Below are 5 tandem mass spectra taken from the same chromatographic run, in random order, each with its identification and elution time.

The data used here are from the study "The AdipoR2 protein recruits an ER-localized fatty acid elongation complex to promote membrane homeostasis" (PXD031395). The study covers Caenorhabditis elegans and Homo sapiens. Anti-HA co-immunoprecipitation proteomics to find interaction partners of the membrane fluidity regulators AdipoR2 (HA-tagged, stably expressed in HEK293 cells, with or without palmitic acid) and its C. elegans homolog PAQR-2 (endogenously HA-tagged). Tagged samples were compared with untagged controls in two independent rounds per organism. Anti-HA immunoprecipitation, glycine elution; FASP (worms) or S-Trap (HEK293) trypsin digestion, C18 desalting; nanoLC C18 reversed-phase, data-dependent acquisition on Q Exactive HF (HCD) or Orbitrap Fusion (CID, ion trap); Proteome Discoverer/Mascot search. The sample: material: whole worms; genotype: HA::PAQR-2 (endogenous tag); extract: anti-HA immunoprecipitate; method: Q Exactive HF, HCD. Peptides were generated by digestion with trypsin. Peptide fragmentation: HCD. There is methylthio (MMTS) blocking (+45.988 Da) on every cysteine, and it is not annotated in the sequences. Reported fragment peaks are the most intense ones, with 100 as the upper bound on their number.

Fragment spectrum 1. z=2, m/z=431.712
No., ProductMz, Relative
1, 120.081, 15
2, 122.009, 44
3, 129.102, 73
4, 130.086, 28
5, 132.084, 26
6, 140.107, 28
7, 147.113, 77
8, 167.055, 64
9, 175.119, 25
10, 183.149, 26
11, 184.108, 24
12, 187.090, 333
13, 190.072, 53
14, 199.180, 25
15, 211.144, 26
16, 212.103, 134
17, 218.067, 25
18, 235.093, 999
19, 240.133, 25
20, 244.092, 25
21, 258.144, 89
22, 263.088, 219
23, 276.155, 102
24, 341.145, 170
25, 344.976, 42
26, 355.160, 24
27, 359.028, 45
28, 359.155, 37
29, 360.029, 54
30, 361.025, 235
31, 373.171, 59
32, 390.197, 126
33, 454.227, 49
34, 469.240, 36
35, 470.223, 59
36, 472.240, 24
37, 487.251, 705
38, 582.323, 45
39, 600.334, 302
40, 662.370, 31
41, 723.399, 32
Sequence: CIIPNEK
Reliability: 0.99
Fragment assignments:
- 147.113: y1 +K
- 276.155: y2 +E
- 390.197: y3 +N
- 487.251: y4 +P
- 600.334: y5 +I
- 263.088: b2 +CI
- 129.102: y1-H2O
- 130.086: y1-NH3
- 258.144: y2-H2O
- 373.171: y3-NH3
- 469.240: y4-H2O
- 470.223: y4-NH3
- 582.323: y5-H2O
- 122.009: a1
- 235.093: a2
- 183.149: int. IP-CO
- 184.108: int. PN-CO
- 211.144: int. IP
- 212.103: int. PN
- 244.092: int. NE
- 341.145: int. PNE
- 454.227: int. IPNE
Eluted at 39.3 min

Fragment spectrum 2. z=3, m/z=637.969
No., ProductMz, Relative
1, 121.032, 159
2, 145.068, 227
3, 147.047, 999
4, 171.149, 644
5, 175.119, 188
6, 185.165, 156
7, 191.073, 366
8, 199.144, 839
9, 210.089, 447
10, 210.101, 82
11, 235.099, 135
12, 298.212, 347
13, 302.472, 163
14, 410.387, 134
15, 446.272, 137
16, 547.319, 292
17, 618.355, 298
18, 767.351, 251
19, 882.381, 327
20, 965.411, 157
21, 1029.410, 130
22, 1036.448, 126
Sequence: VVVLGAGDTAM(+15.99)DCATSALR
Reliability: 0.99
Fragment assignments:
- 175.119: y1 +R
- 446.272: y4 +SAL
- 547.319: y5 +T
- 618.355: y6 +A
- 767.351: y7 +C
- 882.381: y8 +D
- 1029.410: y9 +M(+15.99)
- 199.144: b2 +VV
- 298.212: b3 +V
- 965.411: y9-CH4SO
- 1036.448: y10-CH4SO
- 171.149: a2
Eluted at 62.0 min

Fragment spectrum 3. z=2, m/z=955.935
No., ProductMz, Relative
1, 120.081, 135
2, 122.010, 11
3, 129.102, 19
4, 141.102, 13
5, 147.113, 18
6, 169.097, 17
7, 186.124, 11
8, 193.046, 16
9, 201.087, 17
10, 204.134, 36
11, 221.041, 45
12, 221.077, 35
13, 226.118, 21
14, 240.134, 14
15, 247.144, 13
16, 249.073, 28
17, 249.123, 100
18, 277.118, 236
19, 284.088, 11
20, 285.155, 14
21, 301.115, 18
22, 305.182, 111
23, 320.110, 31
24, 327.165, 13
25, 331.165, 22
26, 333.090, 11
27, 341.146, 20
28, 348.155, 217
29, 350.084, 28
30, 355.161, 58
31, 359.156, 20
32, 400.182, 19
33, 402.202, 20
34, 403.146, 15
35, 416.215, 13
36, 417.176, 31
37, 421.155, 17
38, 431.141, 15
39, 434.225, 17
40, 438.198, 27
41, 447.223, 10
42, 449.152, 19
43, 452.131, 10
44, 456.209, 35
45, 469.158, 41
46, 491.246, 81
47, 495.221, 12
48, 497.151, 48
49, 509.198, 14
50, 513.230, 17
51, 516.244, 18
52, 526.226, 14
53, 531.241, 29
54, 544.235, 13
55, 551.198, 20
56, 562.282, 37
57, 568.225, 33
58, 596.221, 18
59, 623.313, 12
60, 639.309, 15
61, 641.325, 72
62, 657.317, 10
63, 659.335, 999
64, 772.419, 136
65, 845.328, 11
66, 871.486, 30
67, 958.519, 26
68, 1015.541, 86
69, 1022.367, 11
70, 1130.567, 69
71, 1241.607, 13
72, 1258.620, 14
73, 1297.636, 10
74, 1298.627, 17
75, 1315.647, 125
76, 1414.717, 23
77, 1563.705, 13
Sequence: FEACVGQDGSVIPAGETGK
Reliability: 0.99
Fragment assignments:
- 147.113: y1 +K
- 204.134: y2 +G
- 305.182: y3 +T
- 434.225: y4 +E
- 491.246: y5 +G
- 562.282: y6 +A
- 659.335: y7 +P
- 772.419: y8 +I
- 871.486: y9 +V
- 958.519: y10 +S
- 1015.541: y11 +G
- 1130.567: y12 +D
- 1258.620: y13 +Q
- 1315.647: y14 +G
- 1414.717: y15 +V
- 1563.705: y16 +C
- 277.118: b2 +FE
- 348.155: b3 +A
- 497.151: b4 +C
- 596.221: b5 +V
- 129.102: y1-H2O
- 186.124: y2-H2O
- 416.215: y4-H2O
- 641.325: y7-H2O
- 1241.607: y13-NH3
- 1297.636: y14-H2O
- 1298.627: y14-NH3
- 1022.367: b10-H2O
- 249.123: a2
- 469.158: a4
- 568.225: a5
- 141.102: int. PA-CO
- 169.097: int. PA
- 193.046: int. AC-CO
- 201.087: int. EA
- 221.041: int. AC
- 221.077: int. CV-CO
- 226.118: int. PAG
- 249.073: int. CV
- 285.155: int. VGQ
- 301.115: int. GQD
- 320.110: int. ACV
- 350.084: int. EAC
- 355.161: int. PAGE
- 359.156: int. DGSV
- 400.182: int. VGQD
- 449.152: int. EACV
- 456.209: int. PAGET
- 513.230: int. PAGETG
- 120.081: immonium F
Eluted at 55.8 min

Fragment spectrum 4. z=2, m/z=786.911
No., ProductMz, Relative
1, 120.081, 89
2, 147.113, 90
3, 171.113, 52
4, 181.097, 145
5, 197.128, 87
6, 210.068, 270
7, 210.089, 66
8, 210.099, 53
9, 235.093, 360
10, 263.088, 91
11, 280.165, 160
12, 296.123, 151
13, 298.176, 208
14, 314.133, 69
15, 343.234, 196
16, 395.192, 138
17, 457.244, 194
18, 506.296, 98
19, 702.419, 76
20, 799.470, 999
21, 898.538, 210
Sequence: CIDPTVVPPVYPVK
Reliability: 0.99
Fragment assignments:
- 147.113: y1 +K
- 343.234: y3 +PV
- 506.296: y4 +Y
- 702.419: y6 +PV
- 799.470: y7 +P
- 898.538: y8 +V
- 263.088: b2 +CI
- 235.093: a2
- 197.128: int. VP
- 280.165: int. PTV-H2O
- 296.123: int. DPT-H2O
- 298.176: int. PTV
- 314.133: int. DPT
- 457.244: int. PPVY
Eluted at 65.5 min

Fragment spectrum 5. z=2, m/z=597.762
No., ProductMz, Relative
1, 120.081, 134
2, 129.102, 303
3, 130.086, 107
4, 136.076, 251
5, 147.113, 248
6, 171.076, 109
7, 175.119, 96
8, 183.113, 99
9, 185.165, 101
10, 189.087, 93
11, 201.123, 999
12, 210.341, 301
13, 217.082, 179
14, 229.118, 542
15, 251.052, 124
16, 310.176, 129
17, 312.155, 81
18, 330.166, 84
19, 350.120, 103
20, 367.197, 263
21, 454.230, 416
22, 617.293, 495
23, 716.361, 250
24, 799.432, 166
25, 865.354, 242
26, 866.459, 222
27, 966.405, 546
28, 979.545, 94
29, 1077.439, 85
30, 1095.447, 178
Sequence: VETCVYSGYK
Reliability: 0.99
Fragment assignments:
- 147.113: y1 +K
- 310.176: y2 +Y
- 367.197: y3 +G
- 454.230: y4 +S
- 617.293: y5 +Y
- 716.361: y6 +V
- 865.354: y7 +C
- 966.405: y8 +T
- 1095.447: y9 +E
- 229.118: b2 +VE
- 330.166: b3 +T
- 129.102: y1-H2O
- 130.086: y1-NH3
- 1077.439: y9-H2O
- 312.155: b3-H2O
- 201.123: a2
- 251.052: int. TC
- 350.120: int. TCV
- 136.076: immonium Y
Eluted at 42.9 min